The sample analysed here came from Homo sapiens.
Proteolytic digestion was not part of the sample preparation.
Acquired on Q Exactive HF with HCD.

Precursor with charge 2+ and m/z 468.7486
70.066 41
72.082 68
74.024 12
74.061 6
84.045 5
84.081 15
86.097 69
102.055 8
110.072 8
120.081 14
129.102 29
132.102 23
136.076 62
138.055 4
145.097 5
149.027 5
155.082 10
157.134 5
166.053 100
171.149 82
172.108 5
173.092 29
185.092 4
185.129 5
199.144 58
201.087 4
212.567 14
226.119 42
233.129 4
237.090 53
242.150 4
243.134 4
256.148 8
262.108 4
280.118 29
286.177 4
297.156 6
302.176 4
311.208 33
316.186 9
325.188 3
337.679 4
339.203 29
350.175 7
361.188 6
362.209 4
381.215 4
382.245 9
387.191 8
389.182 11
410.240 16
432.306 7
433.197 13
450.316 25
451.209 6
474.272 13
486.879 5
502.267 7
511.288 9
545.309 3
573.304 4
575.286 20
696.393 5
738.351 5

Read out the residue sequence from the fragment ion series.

The neutral mass of the precursor (m/z 468.7486, 2+) is 935.483 Da.

y series (read from the C-terminus; start 19.018, water plus a proton):
y1 166.053: +147.035 = M(+15.99)
y2 237.090: +71.037 = A
y3 350.175: +113.085 = L/I
y? 575.286: +225.111 = a gap that could be P + Q
y? 738.351: +163.065 = Y
MH+ exceeds the last y ion by 198.14, corresponding to tentatively V + V

b ladder from the N-terminus, baseline proton = 1.007:
b2 199.144: +198.137 = tentatively V + V
b3 362.209: +163.065 = Y

What the steps support is [gap 198.137]Y[gap 225.111]LAM(+15.99); they leave the rest open. Each L may be isoleucine.

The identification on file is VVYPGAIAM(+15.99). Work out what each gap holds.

VV accounts for the 198.137 gap (calc. 198.137).
PGA accounts for the 225.111 gap (calc. 225.111).
Peptide mass: 935.479 Da (calculated).

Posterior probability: 98%
Assigned peaks: 166.053 -> y1 | 237.090 -> y2 | 350.175 -> y3 | 575.286 -> y6 | 738.351 -> y7 | 199.144 -> b2 | 362.209 -> b3 | 102.055 -> y1-CH4SO | 173.092 -> y2-CH4SO | 286.177 -> y3-CH4SO | 511.288 -> y6-CH4SO | 171.149 -> a2 | 155.082 -> int(PG) | 157.134 -> int(AI-CO) | 185.129 -> int(AI) | 226.119 -> int(PGA) | 242.150 -> int(GAI) | 339.203 -> int(PGAI) | 389.182 -> int(YPGA) | 410.240 -> int(PGAIA) | 70.066 -> imm(P) | 72.082 -> imm(V) | 86.097 -> imm(L/I) | 136.076 -> imm(Y)